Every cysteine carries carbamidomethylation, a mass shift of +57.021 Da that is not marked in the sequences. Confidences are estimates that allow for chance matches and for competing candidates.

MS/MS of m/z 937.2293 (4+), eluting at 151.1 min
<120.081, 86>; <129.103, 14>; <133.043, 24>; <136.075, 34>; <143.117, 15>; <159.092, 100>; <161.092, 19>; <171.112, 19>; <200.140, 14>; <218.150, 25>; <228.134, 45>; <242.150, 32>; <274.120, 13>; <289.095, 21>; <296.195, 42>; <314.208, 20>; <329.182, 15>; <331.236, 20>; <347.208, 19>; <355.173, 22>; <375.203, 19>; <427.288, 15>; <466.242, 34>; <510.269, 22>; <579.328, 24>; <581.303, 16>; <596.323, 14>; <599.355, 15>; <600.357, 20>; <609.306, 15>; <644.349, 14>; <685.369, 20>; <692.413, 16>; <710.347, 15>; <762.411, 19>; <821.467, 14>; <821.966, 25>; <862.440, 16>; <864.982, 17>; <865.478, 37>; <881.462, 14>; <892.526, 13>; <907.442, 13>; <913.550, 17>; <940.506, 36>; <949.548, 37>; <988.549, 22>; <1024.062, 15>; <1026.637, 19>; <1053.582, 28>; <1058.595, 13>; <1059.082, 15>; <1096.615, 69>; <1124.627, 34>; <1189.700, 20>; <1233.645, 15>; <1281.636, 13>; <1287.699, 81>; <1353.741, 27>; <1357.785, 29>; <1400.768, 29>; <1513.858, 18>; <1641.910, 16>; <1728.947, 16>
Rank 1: GGLFYATGLCQLCTSAAVFSGALIYAIHTEEILAK
Probability correct: 0.90
Molecular formula: C170H265N41O50S2
Precursor mass error: -0.4 ppm
Cleavages seen: 16 of 34
Protein: Epithelial membrane protein 3 (Emp3, O35912)
Residues: 94-128
Species: Mus musculus
Neutral mass: 3744.888 Da
Stretches of unproven order: G1-L3, Y5-A6, G8-L12, C13-S15, A16-F19, G21-A22, H28-I32, A34-K35
Ion assignments:
| m/z | ion |
|---|---|
| 120.081 | Imm-F |
| 1287.699 | y11 |
| 228.134 | b3 |
| 940.506 | y8 |
| 1124.627 | y10 |
| 136.075 | Imm-Y |
| 242.150 | internal QL |
| 1400.768 | y12 |
| 1053.582 | y9 |
| 218.150 | y2 |
| 821.966 | y15²⁺ 13C |
| 133.043 | Imm-C(cam) |
| 289.095 | internal CQ |
| 331.236 | y3 |
| 314.208 | y3-NH3 |
| 685.369 | y6-NH3 |
| 347.208 | a4 |
| 171.112 | internal GL |
| 375.203 | b4 |
| 1513.858 | y13 |
| 864.982 | y16²⁺ |
| 862.440 | b9-H2O |
| 1641.910 | y15 |
| 581.303 | a6 |
| 1728.947 | y16 |
| 609.306 | b6 |
| 710.347 | b7 |
| 1059.082 | y20²⁺ |
| 427.288 | y4-NH3 |
| 329.182 | internal SAAV |
| 143.117 | internal GL-CO |
| 129.103 | y1-H2O |
| 200.140 | a3 |
| 821.467 | y15²⁺ |
| 644.349 | y11²⁺ |
| 1281.636 | b12 |
| 274.120 | internal LC |

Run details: Source species: Mus musculus. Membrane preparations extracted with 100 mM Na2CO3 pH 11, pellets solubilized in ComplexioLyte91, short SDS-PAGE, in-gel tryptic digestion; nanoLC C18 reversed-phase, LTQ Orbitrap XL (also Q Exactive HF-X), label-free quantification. Recorded for this sample: genotype: wild type; material: spleen; extract: integral membrane fraction (carbonate-extracted); time: adult. Proteolysis: trypsin.